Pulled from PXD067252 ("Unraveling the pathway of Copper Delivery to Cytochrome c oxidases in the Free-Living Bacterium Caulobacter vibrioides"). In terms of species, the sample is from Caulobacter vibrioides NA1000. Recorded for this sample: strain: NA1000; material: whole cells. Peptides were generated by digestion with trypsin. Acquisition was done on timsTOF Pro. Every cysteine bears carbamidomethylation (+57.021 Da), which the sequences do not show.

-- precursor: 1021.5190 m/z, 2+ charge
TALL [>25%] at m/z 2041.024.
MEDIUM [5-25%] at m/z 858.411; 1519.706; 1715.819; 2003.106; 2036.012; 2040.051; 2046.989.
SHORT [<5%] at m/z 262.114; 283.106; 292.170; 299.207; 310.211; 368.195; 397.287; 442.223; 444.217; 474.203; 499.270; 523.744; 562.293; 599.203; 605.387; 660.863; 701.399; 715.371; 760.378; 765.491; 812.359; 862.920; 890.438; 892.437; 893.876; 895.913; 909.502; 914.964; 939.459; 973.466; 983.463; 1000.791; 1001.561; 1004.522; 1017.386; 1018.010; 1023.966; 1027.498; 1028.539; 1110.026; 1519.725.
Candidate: AAAIPVPFGTAHECLFGAGR (uncertain, 60%)
Ion assignments: y16++ at 858.411, y17++ at 914.964, y14 at 1519.706, y16 at 1715.819